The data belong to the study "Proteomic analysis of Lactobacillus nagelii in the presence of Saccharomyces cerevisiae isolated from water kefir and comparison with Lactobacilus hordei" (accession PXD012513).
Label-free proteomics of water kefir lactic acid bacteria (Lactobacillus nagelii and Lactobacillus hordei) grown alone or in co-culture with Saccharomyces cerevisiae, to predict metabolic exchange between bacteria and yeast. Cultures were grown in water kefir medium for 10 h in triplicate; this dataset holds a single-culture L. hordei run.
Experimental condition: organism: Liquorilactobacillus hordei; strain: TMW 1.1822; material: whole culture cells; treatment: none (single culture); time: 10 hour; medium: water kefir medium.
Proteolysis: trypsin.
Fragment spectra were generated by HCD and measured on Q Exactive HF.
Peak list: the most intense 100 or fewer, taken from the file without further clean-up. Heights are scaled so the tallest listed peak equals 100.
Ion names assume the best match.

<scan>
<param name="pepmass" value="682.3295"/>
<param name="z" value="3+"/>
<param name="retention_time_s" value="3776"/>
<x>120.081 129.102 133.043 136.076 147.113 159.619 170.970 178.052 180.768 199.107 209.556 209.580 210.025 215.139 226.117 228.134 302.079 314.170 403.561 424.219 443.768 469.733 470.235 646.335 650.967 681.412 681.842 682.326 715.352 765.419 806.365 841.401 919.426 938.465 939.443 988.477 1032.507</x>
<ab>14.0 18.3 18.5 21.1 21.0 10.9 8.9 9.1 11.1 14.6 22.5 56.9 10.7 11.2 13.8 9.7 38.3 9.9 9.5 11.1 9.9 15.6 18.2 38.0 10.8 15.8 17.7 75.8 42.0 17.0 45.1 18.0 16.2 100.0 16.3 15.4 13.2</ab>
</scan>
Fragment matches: y(1) +K = 147.113, y(3) +YN = 424.219, y(8) = 841.401, y(9) +P = 938.465, y(9)++ = 469.733, b(6) = 646.335, b(7) +C(+57.02) = 806.365, y(1)-H2O = 129.102, b(9)-H2O = 988.477, p+++ = 682.326, internal-TP = 199.107, imm. F = 120.081, imm. C(cam) = 133.043, imm. Y = 136.076, y(9)++ 13C = 470.235
Putative peptide: FRGDGLC(+57.02)ISTPTGSTAYNK
ID confidence: fairly confident
Next best: n/a
Formula: C87H137N25O30S | Backbone bonds with an ion: 6 of 18 | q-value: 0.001 | Measured neutral mass: 2043.967 Da